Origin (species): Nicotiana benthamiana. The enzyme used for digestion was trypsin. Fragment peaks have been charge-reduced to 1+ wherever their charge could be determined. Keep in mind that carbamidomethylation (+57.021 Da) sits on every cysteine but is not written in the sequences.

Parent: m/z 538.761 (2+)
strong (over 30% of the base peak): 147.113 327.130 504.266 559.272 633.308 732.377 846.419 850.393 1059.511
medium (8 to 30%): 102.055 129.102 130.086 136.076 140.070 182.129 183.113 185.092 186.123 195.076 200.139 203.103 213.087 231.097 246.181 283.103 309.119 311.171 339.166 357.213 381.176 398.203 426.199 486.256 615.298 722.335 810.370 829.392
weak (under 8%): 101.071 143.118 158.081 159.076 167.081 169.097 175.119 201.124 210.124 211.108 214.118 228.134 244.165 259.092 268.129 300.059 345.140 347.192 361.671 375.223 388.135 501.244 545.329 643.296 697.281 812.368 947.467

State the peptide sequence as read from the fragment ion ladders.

A neutral mass of 1075.507 Da follows from the precursor at m/z 538.761 with charge 2+.

y fragments, read from the C-terminus, starting with one water and one proton (19.018):
y1 147.113: +128.095 = K
y2 246.181: +99.068 = V
y3 375.223: +129.042 = E
y4 504.266: +129.043 = E
y5 633.308: +129.042 = E
y6 732.377: +99.069 = V
y7 846.419: +114.042 = N
y8 947.467: +101.048 = T
Subtract the last y ion from the whole peptide (MH+): 129.05 = E

b ladder from the N-terminus, baseline proton = 1.007:
b2 231.097: +230.090 = maybe E + T, or M + V; order not shown
b3 345.140: +114.043 = N

ETNVEEEVK, calculated mass 1075.503 Da, is the peptide that was matched.

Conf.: 0.99
Fragment ions: y1 = 147.113, y2 = 246.181, y3 = 375.223, y4 = 504.266, y5 = 633.308, y6 = 732.377, y7 = 846.419, y8 = 947.467, b2 = 231.097, b3 = 345.140, y1-H2O = 129.102, y1-NH3 = 130.086, y3-H2O = 357.213, y4-H2O = 486.256, y5-H2O = 615.298, y7-NH3 = 829.392, b2-H2O = 213.087, b3-H2O = 327.130, b4-H2O = 426.199, a1 = 102.055, a2 = 203.103, int(NV-CO) = 186.123, int(NV) = 214.118, int(EE) = 259.092, int(EEE) = 388.135